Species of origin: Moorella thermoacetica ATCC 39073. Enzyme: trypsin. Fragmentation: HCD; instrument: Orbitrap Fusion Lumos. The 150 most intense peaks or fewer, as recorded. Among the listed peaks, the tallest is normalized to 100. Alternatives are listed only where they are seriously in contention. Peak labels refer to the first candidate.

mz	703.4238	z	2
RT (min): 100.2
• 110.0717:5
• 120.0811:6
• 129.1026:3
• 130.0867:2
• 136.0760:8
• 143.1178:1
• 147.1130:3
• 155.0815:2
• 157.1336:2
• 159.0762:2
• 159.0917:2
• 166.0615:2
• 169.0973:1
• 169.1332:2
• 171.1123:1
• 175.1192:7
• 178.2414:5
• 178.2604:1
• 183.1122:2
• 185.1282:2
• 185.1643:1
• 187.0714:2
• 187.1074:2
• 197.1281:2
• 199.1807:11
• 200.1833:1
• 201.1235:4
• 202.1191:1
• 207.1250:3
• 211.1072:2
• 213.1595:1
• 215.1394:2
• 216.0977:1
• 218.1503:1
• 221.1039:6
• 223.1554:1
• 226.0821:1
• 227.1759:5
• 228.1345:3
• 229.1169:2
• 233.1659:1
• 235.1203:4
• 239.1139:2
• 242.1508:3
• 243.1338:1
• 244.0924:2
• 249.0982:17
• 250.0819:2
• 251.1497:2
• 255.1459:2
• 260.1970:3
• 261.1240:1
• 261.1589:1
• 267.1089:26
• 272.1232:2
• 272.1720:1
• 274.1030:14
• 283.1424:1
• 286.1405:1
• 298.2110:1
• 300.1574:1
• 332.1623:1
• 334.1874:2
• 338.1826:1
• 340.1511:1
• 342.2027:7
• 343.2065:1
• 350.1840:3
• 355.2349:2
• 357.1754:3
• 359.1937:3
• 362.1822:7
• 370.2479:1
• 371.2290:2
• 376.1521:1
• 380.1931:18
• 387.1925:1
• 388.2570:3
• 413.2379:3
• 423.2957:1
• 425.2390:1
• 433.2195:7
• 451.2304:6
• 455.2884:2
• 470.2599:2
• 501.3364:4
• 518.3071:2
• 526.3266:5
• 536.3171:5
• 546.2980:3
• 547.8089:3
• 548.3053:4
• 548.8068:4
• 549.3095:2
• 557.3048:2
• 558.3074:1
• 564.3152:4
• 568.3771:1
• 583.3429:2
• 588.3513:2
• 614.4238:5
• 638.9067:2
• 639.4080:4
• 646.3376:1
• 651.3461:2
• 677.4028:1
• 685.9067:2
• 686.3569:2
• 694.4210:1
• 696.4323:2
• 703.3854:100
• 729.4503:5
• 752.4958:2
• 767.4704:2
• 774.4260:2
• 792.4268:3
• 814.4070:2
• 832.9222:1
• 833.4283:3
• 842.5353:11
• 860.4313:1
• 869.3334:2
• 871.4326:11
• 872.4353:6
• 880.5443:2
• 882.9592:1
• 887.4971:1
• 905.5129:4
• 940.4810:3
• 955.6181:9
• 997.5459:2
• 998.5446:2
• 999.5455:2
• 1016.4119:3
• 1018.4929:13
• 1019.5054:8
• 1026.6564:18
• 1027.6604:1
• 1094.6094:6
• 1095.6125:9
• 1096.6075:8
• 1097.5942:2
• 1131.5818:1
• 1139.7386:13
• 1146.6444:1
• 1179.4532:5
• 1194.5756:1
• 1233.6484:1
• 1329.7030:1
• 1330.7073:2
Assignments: y1 147.1130, y2 260.1970, y3 388.2570, y4 501.3364, y5 614.4238, y6 729.4503, y7 842.5353, y8 955.6181, y9 1026.6564, y10 1139.7386, y11++ 638.9067, b2 267.1089, b3 380.1931, b4 451.2304, b5 564.3152, b6 677.4028, b7 792.4268, b8 905.5129, b10 1146.6444, y1-H2O 129.1026, y1-NH3 130.0867, y3-H2O 370.2479, y3-NH3 371.2290, b2-H2O 249.0982, b3-H2O 362.1822, b4-H2O 433.2195, b5-H2O 546.2980, b8-H2O 887.4971, a2 239.1139, p-H2O++ 694.4210, int(LA-CO) 157.1336, int(LA) 185.1282, int(II-CO) 199.1807, int(ID-CO) 201.1235, int(HL-CO) 223.1554, int(II) 227.1759, int(ID) 229.1169, int(LQ) 242.1508, int(HL) 251.1497, int(LAI) 298.2110, int(IID) 342.2027, int(LLQ) 355.2349, int(AIID) 413.2379, int(IIDL) 455.2884, int(DLLQ) 470.2599, imm. H 110.0717, int(II-CO) iso1 200.1833, int(IID) iso1 343.2065, y9 iso1 1027.6604
Top hit: EHLAIIDLLQIK [confident, 99%]
Mods: none
Elemental formula: C65H112N16O18
Monoisotopic mass: 1404.8341 Da
Precursor error: -0.7 ppm
Share of listed intensity explained: 40%
Cleavages seen: 11 of 11
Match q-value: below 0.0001
Protein match: Selenocysteine-specific elongation factor (selB, Q46455)
Taxon: Moorella thermoacetica
Observed mass: 1404.833 Da
Further peaks fit a co-eluting peptide: TGDIFGYDTFLR/2 at m/z 702.84, with b2 159.0762, y1 175.1192, b3 274.1030, y4 536.3171, y5 651.3461, y6 814.4070, y7 871.4326, y8 1018.4929, y9 1131.5818